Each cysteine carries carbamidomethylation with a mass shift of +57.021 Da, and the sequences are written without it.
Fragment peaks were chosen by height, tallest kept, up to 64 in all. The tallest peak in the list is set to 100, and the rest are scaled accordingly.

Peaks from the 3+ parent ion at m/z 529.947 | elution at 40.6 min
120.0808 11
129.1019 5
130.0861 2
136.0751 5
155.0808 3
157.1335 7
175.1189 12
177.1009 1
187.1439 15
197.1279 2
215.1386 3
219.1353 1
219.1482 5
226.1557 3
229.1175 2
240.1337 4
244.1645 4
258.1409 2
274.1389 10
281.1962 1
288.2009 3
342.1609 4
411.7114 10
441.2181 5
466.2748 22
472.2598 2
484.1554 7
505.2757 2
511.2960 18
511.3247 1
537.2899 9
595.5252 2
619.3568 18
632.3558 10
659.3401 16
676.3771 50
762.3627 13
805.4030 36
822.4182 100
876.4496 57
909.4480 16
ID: TIFVTGFPANVHER
Assignment confidence: high
Formula: C73H110N20O20; Matched intensity: 39%; Bond coverage: 4 of 13; From protein: RRM domain-containing protein (CHLRE_15g643703v5, A0A2K3CX03); Protein positions: 39-52; Organism: Chlamydomonas reinhardtii; Residues whose order the peaks leave open: T1-I2, F3-F7, P8-V11, H12-E13
Fragment annotation: 120.0808 F immonium, 175.1189 y1+, 187.1439 a2+, 197.1279 b2-H2O+, 215.1386 b2+, 411.7114 y7++, 441.2181 y3+, 805.4030 y7-NH3+, 822.4182 y7+

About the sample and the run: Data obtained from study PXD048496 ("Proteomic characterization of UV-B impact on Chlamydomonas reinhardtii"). The material is from Chlamydomonas reinhardtii. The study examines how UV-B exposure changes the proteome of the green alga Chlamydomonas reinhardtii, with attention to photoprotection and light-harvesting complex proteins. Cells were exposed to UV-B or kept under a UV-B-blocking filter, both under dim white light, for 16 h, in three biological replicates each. Sample conditions: material: cells, membrane-enriched pellet; treatment: control (UV-B blocked); time: 16 h; medium: High Salt Medium. Digestion: trypsin. Spectra from Q Exactive HF.